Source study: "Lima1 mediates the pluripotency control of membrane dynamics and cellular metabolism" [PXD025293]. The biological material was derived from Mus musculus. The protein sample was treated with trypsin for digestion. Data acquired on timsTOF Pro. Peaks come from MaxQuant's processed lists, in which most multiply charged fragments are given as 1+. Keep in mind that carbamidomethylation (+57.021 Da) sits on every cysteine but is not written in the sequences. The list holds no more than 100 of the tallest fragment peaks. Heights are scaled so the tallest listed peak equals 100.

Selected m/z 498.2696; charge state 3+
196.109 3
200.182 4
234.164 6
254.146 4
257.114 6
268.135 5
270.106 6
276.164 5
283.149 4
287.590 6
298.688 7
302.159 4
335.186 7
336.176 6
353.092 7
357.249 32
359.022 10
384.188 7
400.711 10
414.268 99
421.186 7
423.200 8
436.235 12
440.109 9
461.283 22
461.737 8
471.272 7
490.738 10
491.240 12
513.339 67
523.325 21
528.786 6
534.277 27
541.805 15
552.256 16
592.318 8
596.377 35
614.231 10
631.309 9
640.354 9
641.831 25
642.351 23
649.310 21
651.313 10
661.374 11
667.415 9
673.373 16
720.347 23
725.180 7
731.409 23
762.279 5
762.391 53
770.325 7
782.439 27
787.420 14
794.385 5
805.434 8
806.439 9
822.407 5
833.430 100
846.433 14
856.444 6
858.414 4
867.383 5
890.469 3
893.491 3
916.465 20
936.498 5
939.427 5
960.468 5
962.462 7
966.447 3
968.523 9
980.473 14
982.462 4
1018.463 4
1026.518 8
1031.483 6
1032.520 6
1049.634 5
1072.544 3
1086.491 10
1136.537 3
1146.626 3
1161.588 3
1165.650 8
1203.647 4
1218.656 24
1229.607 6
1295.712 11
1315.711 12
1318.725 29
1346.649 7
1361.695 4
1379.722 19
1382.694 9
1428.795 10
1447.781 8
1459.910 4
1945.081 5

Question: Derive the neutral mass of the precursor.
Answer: First m/z − 1.00728, then × 3: 1491.787 Da.

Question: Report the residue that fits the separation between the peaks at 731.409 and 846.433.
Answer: It works out to 115.024, which fits aspartate (D) (residue mass 115.027).

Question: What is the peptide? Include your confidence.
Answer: LPHLWDAM[Oxidation]VGPLK
Match confidence: 0.99

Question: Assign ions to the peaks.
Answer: b7 833.430, y4 414.268, y5 513.339, b6 762.391, y6-CH4SO 596.377, y3 357.249, internal PHLW 534.277, y8-CH4SO 782.439, y11^2 641.831, y11-CH4SO 1218.656, internal PHLWDA 720.347, y7 731.409, b4 461.283, internal PHLWD 649.310, b8-CH4SO 916.465, y12 1379.722, internal HLWD 552.256, y8 846.433, b8 980.473, b8^2+i 491.240, y12-CH4SO 1315.711, b8^2 490.738, y9-CH4SO 968.523, y7-CH4SO 667.415, a7 805.434, b8-H2O 962.462, y9 1032.520, y12-H2O 1361.695, b10 1136.537

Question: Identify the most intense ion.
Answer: For m/z 833.430, the assignment is b7: the first 7 residues (LPHLWDA), charge 1+.

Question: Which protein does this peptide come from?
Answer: B-TFIID TATA-box binding protein associated factor 1 (Btaf1, E9QAE3), residues 1045 to 1057.

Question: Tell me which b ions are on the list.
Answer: b4, b6, b7, b8 and b10.

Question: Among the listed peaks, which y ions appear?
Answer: y3, y4, y5, y7, y8, y9, y11 and y12.